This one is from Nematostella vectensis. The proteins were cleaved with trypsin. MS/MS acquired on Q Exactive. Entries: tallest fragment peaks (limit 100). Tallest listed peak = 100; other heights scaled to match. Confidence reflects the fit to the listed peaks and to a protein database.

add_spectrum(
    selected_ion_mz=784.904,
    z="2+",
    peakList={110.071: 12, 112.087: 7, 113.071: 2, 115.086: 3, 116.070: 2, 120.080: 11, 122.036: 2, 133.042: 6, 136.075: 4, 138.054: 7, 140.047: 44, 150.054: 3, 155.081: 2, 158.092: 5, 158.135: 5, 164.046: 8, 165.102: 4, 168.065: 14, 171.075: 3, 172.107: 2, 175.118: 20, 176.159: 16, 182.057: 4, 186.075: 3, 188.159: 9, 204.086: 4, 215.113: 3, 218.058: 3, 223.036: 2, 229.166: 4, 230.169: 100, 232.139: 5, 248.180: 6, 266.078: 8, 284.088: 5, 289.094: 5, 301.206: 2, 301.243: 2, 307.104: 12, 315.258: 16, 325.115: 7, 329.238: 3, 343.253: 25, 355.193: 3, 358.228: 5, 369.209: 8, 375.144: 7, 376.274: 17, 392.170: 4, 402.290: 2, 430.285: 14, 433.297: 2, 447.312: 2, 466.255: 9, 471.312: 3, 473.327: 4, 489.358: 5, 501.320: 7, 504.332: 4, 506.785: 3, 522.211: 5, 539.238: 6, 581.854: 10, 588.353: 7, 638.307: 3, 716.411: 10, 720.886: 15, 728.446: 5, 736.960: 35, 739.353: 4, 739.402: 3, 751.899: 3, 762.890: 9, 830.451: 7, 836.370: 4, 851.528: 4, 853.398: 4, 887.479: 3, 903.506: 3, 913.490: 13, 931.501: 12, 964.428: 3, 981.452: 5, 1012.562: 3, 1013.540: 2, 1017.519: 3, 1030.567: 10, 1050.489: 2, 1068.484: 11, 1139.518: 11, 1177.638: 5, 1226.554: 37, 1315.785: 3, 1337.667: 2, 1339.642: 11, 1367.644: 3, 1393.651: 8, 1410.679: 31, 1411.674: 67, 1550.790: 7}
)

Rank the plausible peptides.
1. (tmt)-LSASQNTVFC(cam)GR (secure)

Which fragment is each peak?
112.087,imm R-NH3
120.080,imm F
133.042,imm C(cam)
158.092,y1-NH3
175.118,y1
215.113,y2-NH3
230.169,cleaved tag
232.139,y2
315.258,a1
343.253,b1
375.144,y3-NH3
392.170,y3
402.290,a2
430.285,b2
473.327,a3
501.320,b3
522.211,y4-NH3
539.238,y4
588.353,b4
638.307,y5
716.411,b5
739.353,y6
830.451,b6
836.370,y7-NH3
853.398,y7
903.506,a7
913.490,b7-H2O
931.501,b7
964.428,y8-NH3
981.452,y8
1012.562,b8-H2O
1013.540,b8-NH3
1030.567,b8
1068.484,y9
1139.518,y10
1177.638,b9
1226.554,y11
1337.667,b10